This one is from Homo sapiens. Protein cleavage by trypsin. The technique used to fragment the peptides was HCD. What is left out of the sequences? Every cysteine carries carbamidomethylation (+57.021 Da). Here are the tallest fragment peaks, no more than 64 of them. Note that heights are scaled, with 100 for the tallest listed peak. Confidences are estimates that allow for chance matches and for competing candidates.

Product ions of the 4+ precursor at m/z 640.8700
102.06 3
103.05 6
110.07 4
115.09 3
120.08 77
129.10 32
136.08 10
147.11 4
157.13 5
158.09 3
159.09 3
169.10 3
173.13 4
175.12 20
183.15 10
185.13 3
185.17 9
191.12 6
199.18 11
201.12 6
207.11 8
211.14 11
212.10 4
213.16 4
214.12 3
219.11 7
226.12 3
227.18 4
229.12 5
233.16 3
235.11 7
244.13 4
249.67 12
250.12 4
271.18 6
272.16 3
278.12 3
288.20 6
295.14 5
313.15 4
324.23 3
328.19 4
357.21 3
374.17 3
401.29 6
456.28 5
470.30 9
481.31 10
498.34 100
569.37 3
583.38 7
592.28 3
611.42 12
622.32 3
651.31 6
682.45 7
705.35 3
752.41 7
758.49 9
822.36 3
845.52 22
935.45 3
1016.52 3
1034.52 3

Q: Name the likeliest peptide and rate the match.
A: LLKDIVTESNKFDLVSFIPLLR, highly likely, 90%

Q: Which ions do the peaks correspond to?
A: immonium E = 102.06, immonium F = 120.08, y1-17 = 158.09, int VT-28 = 173.13, y1 = 175.12, int IP-28 = 183.15, int IV-28 = 185.17, a2 = 199.18, int VT = 201.12, int SF-28 = 207.11, int IP = 211.14, int IV = 213.16, b2 = 227.18, int DI = 229.12, int SF = 235.11, int KD = 244.13, y4^2 = 249.67, y2-17 = 271.18, y2 = 288.20, int IPL = 324.23, int DIV = 328.19, int LKD = 357.21, y3 = 401.29, int KDIV = 456.28, b4 = 470.30, y4-17 = 481.31, y4 = 498.34, b5 = 583.38, y5 = 611.42, b6 = 682.45, b13^2 = 752.41, y6 = 758.49, y7 = 845.52

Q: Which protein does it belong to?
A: Protein VAC14 homolog (VAC14, Q08AM6), residues 160 to 181.

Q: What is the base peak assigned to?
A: The signal at m/z 498.34 is annotated y4: the last 4 residues (PLLR), charge 1+.